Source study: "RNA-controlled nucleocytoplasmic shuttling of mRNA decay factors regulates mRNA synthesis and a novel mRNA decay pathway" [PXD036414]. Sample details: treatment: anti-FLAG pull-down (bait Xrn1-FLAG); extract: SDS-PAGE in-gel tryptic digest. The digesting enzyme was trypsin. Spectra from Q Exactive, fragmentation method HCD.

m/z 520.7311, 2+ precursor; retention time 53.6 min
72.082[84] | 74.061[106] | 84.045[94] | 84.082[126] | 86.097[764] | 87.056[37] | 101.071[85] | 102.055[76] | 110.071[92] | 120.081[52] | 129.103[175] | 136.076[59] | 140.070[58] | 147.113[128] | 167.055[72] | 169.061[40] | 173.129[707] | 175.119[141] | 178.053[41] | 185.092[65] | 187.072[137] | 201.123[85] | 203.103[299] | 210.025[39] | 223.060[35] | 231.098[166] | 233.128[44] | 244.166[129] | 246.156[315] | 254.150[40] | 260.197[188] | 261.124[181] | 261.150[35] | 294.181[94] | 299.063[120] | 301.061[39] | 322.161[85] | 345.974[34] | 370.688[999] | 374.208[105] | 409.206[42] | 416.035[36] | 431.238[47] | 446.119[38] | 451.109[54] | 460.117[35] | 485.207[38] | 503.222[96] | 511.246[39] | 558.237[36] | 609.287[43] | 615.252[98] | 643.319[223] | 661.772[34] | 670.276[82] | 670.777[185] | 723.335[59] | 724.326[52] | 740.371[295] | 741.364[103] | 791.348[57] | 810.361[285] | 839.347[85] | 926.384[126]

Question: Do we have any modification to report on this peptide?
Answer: No modifications to list.

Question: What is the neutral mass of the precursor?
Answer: 1039.448 Da, found by subtracting 1.00728 from the m/z and multiplying the difference by 2.

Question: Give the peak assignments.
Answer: y1 = 147.113, y2 = 294.181, y3 = 409.206, y5 = 609.287, y6 = 723.335, y7 = 810.361, b2 = 231.098, y1-H2O = 129.103, b5-H2O = 485.207, a1 = 74.061, a2 = 203.103, E-H2O immonium = 84.045, K-NH3 immonium = 84.082, N immonium = 87.056, E immonium = 102.055, F immonium = 120.081

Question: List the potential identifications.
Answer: TESNAEDFK
P(correct): 0.99
Competing matches: none close